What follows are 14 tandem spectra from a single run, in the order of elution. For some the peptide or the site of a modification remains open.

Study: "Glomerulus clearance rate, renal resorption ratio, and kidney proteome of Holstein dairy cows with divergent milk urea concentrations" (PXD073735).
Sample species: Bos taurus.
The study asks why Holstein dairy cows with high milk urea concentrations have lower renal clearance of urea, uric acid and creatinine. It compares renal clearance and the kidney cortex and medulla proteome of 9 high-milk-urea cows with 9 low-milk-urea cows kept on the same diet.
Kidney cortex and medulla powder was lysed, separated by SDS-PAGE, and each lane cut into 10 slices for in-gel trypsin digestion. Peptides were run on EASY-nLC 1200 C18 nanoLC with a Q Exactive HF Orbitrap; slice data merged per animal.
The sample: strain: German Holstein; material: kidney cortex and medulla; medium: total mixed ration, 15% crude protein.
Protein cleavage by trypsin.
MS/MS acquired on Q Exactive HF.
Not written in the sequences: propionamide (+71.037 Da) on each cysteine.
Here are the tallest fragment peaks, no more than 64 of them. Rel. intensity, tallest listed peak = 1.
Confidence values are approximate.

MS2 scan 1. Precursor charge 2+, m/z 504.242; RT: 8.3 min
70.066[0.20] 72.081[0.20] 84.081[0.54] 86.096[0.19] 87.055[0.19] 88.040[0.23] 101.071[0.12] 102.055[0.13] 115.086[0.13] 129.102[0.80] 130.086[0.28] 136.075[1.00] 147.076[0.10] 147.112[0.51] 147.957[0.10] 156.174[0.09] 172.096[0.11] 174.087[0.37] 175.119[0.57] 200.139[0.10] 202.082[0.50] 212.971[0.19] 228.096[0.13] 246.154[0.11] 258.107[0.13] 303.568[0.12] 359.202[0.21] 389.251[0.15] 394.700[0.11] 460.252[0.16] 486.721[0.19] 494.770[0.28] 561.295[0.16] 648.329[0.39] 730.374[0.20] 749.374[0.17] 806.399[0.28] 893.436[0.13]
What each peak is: 175.119 = y1 | 359.202 = y3 | 460.252 = y4 | 561.295 = y5 | 648.329 = y6 | 749.374 = y7 | 806.399 = y8 | 893.436 = y9 | 202.082 = b2 | 394.700 = y8-H2O 2+ | 87.055 = a1 | 174.087 = a2 | 70.066 = imm P
Peptide: NSGTSTTPSR
Confidence in the match: 99%
Modifications: none | Calculated mass: 1006.4680 Da | Share of listed intensity explained: 36% | Backbone bonds with an ion: 8 of 9 | Organism: Bos taurus | Neutral mass: 1006.469 Da

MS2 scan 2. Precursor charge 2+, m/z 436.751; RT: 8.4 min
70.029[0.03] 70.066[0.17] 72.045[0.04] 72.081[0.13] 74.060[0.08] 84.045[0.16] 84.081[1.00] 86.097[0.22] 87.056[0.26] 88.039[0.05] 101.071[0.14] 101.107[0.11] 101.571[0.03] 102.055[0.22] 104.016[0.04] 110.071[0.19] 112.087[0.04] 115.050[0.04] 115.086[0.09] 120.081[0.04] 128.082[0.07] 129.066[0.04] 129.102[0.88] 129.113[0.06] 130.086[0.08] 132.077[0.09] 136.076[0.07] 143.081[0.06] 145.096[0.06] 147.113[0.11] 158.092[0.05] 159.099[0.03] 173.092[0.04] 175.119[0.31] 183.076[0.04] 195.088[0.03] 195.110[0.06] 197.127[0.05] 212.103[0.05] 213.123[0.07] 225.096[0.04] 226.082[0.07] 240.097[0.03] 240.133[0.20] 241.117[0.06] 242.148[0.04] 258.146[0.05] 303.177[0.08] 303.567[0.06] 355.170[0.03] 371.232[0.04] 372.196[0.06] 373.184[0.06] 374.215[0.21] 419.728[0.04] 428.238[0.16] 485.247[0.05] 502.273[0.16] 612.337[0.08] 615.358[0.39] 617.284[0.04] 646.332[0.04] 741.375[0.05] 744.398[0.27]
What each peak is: 175.119 = y1 | 303.177 = y3 | 374.215 = y4 | 502.273 = y5 | 615.358 = y6 | 744.398 = y7 | 258.146 = b2 | 371.232 = b3 | 158.092 = y1-NH3 | 485.247 = y5-NH3 | 240.133 = b2-H2O | 241.117 = b2-NH3 | 101.107 = a1 | 428.238 = p-NH3 2+ | 84.045 = imm E-H2O | 84.081 = imm K-NH3 | 86.097 = imm L/I | 101.071 = imm Q | 102.055 = imm E | 112.087 = imm R-NH3 | 129.113 = imm R
Peptide: KELQAAGR
Confidence in the match: 99%
Modifications: none | Calculated mass: 871.4876 Da | Share of listed intensity explained: 52% | Backbone bonds with an ion: 6 of 7 | Organism: Bos taurus | Neutral mass: 871.487 Da

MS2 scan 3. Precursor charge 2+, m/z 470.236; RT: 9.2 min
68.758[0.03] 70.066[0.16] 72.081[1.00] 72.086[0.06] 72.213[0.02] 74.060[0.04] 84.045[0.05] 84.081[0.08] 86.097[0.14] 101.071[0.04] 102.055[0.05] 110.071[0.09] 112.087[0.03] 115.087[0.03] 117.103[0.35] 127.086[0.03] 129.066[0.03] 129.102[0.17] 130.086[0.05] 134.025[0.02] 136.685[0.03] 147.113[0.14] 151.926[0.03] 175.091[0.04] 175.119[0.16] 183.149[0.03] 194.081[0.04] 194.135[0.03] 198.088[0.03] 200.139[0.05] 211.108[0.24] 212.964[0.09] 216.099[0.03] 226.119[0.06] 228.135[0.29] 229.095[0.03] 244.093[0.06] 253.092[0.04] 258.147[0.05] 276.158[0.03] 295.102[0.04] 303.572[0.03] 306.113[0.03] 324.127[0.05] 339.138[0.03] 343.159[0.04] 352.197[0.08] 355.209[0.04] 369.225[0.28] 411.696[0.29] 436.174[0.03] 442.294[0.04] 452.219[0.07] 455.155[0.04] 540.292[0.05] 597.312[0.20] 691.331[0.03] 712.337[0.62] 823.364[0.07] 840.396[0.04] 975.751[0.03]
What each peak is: 175.119 = y1 | 369.225 = y3 | 540.292 = y5 | 597.312 = y6 | 712.337 = y7 | 840.396 = y8 | 228.135 = b2 | 343.159 = b3 | 352.197 = y3-NH3 | 823.364 = y8-NH3 | 411.696 = y8-H2O 2+ | 211.108 = b2-NH3 | 200.139 = a2 | 216.099 = int QD-CO | 229.095 = int GGN | 244.093 = int QD | 70.066 = imm P | 72.081 = imm V | 84.045 = imm Q-NH3 | 101.071 = imm Q | 112.087 = imm R-NH3
Peptide: VQDGGNPPR
Confidence in the match: 99%
Modifications: none | Calculated mass: 938.4570 Da | Share of listed intensity explained: 63% | Backbone bonds with an ion: 6 of 8 | Organism: Bos taurus | Neutral mass: 938.457 Da

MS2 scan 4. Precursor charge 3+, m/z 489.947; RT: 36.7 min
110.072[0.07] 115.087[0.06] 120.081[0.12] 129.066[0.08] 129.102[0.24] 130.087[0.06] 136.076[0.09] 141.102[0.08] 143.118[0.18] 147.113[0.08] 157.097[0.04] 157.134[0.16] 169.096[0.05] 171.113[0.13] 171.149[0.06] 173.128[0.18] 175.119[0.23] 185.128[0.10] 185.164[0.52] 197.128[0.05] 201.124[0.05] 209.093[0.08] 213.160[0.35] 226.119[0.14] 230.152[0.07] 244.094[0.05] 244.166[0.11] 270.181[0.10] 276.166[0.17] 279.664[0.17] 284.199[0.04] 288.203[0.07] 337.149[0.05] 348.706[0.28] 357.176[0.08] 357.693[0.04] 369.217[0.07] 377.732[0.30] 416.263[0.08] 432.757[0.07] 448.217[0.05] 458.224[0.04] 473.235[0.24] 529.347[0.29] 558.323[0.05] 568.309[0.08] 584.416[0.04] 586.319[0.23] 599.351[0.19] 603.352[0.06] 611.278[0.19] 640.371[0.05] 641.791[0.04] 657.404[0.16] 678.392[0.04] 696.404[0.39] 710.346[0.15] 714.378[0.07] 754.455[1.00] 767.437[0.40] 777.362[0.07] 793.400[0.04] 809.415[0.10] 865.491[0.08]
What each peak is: 175.119 = y1 | 288.203 = y2 | 416.263 = y3 | 529.347 = y4 | 657.404 = y5 | 754.455 = y6 | 377.732 = y6 2+ | 230.152 = b2 | 473.235 = b5 | 586.319 = b6 | 714.378 = b7 | 357.693 = b7 2+ | 369.217 = y6-NH3 2+ | 865.491 = y7-NH3 | 568.309 = b6-H2O | 558.323 = a6 | 244.094 = int DAG | 357.176 = int DAGI
Peptide: TKDAGIQPQLQIR
Confidence in the match: 99%
Modifications: none | Calculated mass: 1466.8205 Da | Share of listed intensity explained: 36% | Backbone bonds with an ion: 9 of 12 | Organism: Bos taurus | Neutral mass: 1466.819 Da

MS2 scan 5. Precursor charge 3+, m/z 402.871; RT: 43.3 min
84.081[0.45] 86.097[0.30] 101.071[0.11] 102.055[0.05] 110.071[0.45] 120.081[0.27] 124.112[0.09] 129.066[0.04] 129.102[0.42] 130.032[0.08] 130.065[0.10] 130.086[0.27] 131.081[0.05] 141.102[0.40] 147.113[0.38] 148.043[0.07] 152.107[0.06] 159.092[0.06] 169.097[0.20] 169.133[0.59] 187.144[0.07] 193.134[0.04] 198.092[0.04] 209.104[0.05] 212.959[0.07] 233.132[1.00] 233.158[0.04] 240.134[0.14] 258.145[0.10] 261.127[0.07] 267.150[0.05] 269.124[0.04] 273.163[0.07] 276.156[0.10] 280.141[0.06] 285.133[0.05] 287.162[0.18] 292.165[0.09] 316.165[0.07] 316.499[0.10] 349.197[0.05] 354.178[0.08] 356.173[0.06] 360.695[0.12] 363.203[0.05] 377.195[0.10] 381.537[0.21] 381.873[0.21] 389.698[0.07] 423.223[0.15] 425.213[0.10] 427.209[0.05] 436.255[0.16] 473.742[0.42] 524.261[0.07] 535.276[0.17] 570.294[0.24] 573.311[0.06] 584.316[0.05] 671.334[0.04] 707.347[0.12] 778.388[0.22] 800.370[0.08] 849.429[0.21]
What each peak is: 147.113 = y1 | 276.156 = y2 | 423.223 = y3 | 570.294 = y4 | 707.347 = y5 | 354.178 = y5 2+ | 778.388 = y6 | 389.698 = y6 2+ | 849.429 = y7 | 425.213 = y7 2+ | 473.742 = y8 2+ | 316.165 = y8 3+ | 261.127 = b2 | 129.102 = y1-H2O | 130.086 = y1-NH3 | 258.145 = y2-H2O | 436.255 = b5-CH4SO | 573.311 = b6-CH4SO | 233.132 = a2 | 381.537 = p-CH4SO 3+ | 141.102 = int PA-CO | 169.097 = int PA | 209.104 = int AH | 240.134 = int PAA | 280.141 = int AAH | 285.133 = int HF | 356.173 = int AHF | 377.195 = int PAAH | 427.209 = int AAHF | 524.261 = int PAAHF | 671.334 = int PAAHFF | 84.081 = imm K-NH3 | 86.097 = imm L/I | 102.055 = imm E | 110.071 = imm H | 120.081 = imm F | 381.873 = p-CH4SO 3+ iso1
Peptide: M[+15.9949]IPAAHFFEK
Confidence in the match: 99%
Modifications: oxidation on M1 | Calculated mass: 1205.5903 Da | Share of listed intensity explained: 75% | Backbone bonds with an ion: 8 of 9 | Organism: Bos taurus | Neutral mass: 1205.591 Da

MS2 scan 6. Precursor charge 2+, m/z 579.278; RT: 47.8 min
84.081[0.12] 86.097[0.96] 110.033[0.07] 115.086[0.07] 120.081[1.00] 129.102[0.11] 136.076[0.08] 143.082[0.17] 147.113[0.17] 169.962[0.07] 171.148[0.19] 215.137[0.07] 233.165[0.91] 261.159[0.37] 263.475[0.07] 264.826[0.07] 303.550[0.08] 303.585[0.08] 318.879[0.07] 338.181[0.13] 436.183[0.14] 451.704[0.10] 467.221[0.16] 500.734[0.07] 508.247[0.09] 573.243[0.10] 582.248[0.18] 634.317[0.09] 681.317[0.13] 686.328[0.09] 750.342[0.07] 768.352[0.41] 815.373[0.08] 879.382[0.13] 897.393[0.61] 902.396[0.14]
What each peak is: 338.181 = y2 | 467.221 = y3 | 582.248 = y4 | 681.317 = y5 | 768.352 = y6 | 897.393 = y7 | 261.159 = b2 | 750.342 = y6-H2O | 879.382 = y7-H2O | 233.165 = a2 | 86.097 = imm L/I | 120.081 = imm F | 136.076 = imm Y
Peptide: FLESVDEYR
Confidence in the match: 99%
Modifications: none | Calculated mass: 1156.5401 Da | Share of listed intensity explained: 69% | Backbone bonds with an ion: 6 of 8 | Organism: Bos taurus | Neutral mass: 1156.541 Da

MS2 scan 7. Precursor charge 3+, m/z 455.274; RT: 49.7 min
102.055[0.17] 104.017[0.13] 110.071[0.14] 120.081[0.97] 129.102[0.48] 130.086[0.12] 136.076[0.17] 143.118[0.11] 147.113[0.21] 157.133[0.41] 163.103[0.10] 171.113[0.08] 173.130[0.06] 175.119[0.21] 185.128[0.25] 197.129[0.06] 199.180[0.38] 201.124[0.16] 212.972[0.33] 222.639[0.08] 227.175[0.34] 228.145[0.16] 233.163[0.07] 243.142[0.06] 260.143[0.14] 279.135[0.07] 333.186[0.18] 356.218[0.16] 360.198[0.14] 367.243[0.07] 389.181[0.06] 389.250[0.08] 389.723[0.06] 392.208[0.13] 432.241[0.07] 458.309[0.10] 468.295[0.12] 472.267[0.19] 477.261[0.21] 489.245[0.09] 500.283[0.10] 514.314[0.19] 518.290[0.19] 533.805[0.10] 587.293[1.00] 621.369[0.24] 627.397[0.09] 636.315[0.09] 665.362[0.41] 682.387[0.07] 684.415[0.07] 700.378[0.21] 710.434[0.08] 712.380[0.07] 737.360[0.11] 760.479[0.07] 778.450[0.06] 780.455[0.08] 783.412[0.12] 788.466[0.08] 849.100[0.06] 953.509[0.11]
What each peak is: 147.113 = y1 | 712.380 = y6 | 783.412 = y7 | 392.208 = y7 2+ | 953.509 = y9 | 477.261 = y9 2+ | 533.805 = y10 2+ | 185.128 = b2 | 129.102 = y1-H2O | 130.086 = y1-NH3 | 157.133 = a2 | 110.071 = imm H
Peptide: ALLLGLASNHNLK
Confidence in the match: 99%
Modifications: none | Calculated mass: 1362.7983 Da | Share of listed intensity explained: 22% | Backbone bonds with an ion: 6 of 12 | Organism: Bos taurus | Neutral mass: 1362.800 Da
Probably co-isolated: RAPFDLFENKK, charge 3, m/z 455.58; its peaks: 228.145 = b2 | 389.250 = y3 | 472.267 = b4 | 518.290 = y4 | 587.293 = b5 | 665.362 = y5 | 700.378 = b6 | 778.450 = y6

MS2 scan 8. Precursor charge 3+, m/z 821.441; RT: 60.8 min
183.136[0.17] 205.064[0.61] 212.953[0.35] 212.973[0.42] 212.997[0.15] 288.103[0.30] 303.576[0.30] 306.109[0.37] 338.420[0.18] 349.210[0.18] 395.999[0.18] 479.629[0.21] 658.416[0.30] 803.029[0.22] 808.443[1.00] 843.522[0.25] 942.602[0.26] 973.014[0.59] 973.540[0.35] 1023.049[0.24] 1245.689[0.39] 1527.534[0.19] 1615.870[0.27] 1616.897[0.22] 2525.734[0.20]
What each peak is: 349.210 = y3 | 658.416 = y6 | 843.522 = y8 | 942.602 = y9 | 1245.689 = y12 | 1615.870 = y16 | 808.443 = y16 2+ | 973.014 = y19 2+ | 205.064 = b2 | 306.109 = b3 | 288.103 = b3-H2O
Peptide: M[+15.9949]GTLVSLEPSSVTSDVGKPVLTTK
Confidence in the match: 90%
Modifications: oxidation on M1 | Calculated mass: 2461.2986 Da | Share of listed intensity explained: 57% | Backbone bonds with an ion: 9 of 23 | Organism: Bos taurus | Neutral mass: 2461.301 Da

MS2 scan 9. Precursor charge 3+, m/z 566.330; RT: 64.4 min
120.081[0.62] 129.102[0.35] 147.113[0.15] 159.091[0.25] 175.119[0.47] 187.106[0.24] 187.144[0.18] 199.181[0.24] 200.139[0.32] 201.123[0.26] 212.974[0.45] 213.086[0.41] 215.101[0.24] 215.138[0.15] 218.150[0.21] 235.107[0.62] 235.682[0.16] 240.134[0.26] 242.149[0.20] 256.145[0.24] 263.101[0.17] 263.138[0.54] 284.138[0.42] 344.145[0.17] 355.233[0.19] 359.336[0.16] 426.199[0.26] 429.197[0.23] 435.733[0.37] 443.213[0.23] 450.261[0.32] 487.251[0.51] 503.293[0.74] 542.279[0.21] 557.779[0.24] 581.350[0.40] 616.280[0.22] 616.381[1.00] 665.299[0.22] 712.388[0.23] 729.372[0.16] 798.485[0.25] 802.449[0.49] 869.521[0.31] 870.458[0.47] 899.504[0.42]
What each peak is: 175.119 = y1 | 503.293 = y4 | 616.381 = y5 | 802.449 = y6 | 899.504 = y7 | 450.261 = y7 2+ | 798.485 = b7 | 712.388 = b12 2+ | 240.134 = b2-H2O | 159.091 = imm W
Peptide: EKLLTVNPWLTQVR
Confidence in the match: 90%
Modifications: none | Calculated mass: 1695.9672 Da | Share of listed intensity explained: 30% | Backbone bonds with an ion: 6 of 13 | Organism: Bos taurus | Neutral mass: 1695.968 Da

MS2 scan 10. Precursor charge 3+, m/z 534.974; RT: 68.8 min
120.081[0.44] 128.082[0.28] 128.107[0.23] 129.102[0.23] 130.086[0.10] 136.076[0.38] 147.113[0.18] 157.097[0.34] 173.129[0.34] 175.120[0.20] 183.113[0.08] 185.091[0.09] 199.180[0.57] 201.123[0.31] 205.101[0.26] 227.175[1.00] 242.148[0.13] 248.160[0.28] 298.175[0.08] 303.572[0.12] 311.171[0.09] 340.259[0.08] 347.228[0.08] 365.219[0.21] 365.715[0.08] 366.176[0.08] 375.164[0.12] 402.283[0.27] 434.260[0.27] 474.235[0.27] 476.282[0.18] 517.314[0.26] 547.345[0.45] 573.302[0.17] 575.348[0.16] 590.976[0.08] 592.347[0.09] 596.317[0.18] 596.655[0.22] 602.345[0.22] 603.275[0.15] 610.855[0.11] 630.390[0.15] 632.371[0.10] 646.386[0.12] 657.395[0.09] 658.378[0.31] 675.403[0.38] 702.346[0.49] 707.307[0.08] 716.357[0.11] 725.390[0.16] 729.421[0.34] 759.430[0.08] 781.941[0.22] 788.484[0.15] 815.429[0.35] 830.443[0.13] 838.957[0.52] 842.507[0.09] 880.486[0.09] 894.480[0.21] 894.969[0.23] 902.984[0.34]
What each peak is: 147.113 = y1 | 248.160 = y2 | 347.228 = y3 | 434.260 = y4 | 547.345 = y5 | 675.403 = y6 | 788.484 = y7 | 474.235 = b4 | 573.302 = b5 | 702.346 = b6 | 815.429 = b7 | 129.102 = y1-H2O | 130.086 = y1-NH3 | 657.395 = y6-H2O | 658.378 = y6-NH3 | 375.164 = int PYN | 603.275 = int PYNVE | 716.357 = int PYNVEI | 136.076 = imm Y
Peptide: VPYNVEILQLSVTK
Confidence in the match: 99%
Modifications: none | Calculated mass: 1601.9029 Da | Share of listed intensity explained: 32% | Backbone bonds with an ion: 10 of 13 | Organism: Bos taurus | Neutral mass: 1601.900 Da

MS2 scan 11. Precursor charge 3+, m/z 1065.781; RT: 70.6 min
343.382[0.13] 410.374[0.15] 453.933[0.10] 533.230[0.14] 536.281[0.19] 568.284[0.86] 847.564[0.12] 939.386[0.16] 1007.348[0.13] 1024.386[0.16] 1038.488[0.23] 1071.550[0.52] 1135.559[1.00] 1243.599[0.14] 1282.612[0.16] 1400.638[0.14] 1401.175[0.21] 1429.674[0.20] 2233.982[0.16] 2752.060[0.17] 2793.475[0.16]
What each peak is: 1135.559 = y10 | 568.284 = y10 2+ | 1024.386 = b7 | 536.281 = y10-CH4SO 2+
Peptide: NWCEEQYSGGCYTSYFPPGIM[+15.9949]TQYGR
Confidence in the match: 60%
Neutral mass: 3194.321 Da

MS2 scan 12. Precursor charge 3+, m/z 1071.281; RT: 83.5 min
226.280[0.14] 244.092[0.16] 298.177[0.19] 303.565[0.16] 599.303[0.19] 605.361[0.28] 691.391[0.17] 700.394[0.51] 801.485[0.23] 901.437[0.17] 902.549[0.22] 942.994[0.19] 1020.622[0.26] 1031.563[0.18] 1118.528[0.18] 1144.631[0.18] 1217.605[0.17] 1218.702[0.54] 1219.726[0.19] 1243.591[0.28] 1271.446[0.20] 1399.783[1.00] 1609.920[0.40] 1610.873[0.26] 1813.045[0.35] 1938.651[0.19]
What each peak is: 605.361 = y5 | 801.485 = y7 | 902.549 = y8 | 1031.563 = y9 | 1399.783 = y13 | 700.394 = y13 2+ | 1609.920 = y15 | 1020.622 = b10 | 1218.702 = b12 | 1813.045 = b18 | 691.391 = y13-H2O 2+ | 298.177 = int LSP | 599.303 = int PGTLET
Peptide: RPGPLLSVLSPTPLSSPLPGTLETPVPTFLK
Confidence in the match: 90%
Modifications: none | Calculated mass: 3210.8268 Da | Share of listed intensity explained: 65% | Backbone bonds with an ion: 8 of 30 | Organism: Bos taurus | Neutral mass: 3210.821 Da

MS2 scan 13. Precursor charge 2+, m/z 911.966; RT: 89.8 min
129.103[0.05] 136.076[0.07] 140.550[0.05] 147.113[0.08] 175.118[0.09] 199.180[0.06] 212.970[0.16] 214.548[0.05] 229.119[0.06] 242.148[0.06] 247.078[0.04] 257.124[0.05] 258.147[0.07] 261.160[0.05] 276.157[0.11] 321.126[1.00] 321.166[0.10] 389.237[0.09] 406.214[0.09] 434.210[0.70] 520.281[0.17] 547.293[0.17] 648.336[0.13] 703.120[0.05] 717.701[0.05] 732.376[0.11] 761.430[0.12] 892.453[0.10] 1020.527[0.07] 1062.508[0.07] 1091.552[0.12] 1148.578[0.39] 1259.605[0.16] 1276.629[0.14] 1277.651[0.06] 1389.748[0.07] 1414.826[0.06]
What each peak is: 147.113 = y1 | 276.157 = y2 | 389.237 = y3 | 520.281 = y4 | 648.336 = y5 | 761.430 = y6 | 892.453 = y7 | 1020.527 = y8 | 1091.552 = y9 | 1148.578 = y10 | 1276.629 = y11 | 1389.748 = y12 | 321.126 = b2 | 434.210 = b3 | 547.293 = b4 | 732.376 = b6 | 1062.508 = b9 | 129.103 = y1-H2O | 258.147 = y2-H2O | 1259.605 = y11-NH3 | 406.214 = a3 | 242.148 = int LQ | 257.124 = int QGA | 261.160 = int FL
Peptide: [+42.0106]-MFLLQGAQMLQMLEK
Confidence in the match: 99%
Modifications: acetylation on the N-terminus | Calculated mass: 1821.9191 Da | Share of listed intensity explained: 82% | Backbone bonds with an ion: 13 of 14 | Neutral mass: 1821.917 Da

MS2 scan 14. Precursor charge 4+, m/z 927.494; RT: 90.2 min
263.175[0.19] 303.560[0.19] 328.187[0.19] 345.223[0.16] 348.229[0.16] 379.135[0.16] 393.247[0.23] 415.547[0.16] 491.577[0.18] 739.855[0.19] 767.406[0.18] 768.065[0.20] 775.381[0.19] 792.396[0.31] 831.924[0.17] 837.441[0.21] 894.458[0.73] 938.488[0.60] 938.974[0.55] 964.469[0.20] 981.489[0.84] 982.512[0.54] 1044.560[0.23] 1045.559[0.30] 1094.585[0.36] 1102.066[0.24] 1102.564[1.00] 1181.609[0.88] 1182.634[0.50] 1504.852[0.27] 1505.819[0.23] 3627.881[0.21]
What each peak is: 345.223 = y3 | 837.441 = y7 | 894.458 = y8 | 981.489 = y9 | 1094.585 = y10 | 1181.609 = y11 | 1504.852 = y14 | 792.396 = b8 | 964.469 = b10 | 938.488 = b19 2+ | 1044.560 = b21 2+ | 1102.066 = b22 2+ | 767.406 = b23 3+ | 775.381 = b8-NH3 | 328.187 = int IVD
Peptide: HVGDLGNVTADKNGVAIVDIVDPLISLSGEYSIIGR
Confidence in the match: 90%
Modifications: none | Calculated mass: 3705.9578 Da | Share of listed intensity explained: 52% | Backbone bonds with an ion: 12 of 35 | Neutral mass: 3705.947 Da